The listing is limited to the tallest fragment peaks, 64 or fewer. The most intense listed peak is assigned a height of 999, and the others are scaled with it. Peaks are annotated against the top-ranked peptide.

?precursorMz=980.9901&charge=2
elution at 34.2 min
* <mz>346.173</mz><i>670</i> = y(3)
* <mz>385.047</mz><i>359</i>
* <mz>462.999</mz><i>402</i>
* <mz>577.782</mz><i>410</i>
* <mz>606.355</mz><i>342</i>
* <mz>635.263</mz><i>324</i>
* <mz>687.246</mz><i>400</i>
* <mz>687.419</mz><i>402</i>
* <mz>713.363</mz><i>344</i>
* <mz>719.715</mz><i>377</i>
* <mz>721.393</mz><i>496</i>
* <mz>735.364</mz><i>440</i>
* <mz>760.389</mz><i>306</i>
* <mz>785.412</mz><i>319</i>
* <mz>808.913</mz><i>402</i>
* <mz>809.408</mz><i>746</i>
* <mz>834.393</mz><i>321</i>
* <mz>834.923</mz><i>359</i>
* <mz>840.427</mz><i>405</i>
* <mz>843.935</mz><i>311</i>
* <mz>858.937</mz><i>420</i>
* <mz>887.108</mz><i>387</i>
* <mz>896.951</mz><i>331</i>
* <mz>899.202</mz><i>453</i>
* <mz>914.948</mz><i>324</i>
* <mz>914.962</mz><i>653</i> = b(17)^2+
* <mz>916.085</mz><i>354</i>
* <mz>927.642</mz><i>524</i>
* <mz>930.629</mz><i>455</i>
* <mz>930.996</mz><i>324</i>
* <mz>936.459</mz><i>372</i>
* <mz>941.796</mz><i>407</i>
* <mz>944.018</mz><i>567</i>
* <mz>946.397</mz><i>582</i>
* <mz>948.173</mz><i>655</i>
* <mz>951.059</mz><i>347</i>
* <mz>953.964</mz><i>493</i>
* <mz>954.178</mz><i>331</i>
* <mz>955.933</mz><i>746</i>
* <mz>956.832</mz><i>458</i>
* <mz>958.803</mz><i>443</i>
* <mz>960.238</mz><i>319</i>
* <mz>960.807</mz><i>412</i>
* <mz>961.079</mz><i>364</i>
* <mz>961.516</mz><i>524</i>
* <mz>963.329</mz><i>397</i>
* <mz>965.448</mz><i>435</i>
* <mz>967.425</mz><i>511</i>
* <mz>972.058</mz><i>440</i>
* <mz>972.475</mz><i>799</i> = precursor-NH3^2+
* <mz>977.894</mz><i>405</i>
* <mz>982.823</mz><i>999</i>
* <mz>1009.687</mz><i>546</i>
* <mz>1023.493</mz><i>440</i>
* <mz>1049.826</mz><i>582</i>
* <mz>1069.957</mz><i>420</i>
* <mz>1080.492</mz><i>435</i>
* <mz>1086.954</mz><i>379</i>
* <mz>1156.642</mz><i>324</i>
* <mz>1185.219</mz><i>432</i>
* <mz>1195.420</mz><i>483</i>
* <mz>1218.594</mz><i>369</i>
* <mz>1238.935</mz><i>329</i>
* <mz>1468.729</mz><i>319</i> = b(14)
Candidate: RPDSELQLSTGNGLFVNN
Confidence in the match: 60%
Lower-ranked matches: GHRGRGGFNMRGGNFRGGA - 15%
The fragments do not clearly separate these candidates.
Neutral mass: 1959.966 Da

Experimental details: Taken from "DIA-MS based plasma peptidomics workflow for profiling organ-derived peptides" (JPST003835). The sample material stems from Mus musculus. Sample details: material: liver; extract: endogenous peptide extract. The analysis was done without digesting the sample with a protease. MS/MS acquired on timsTOF HT.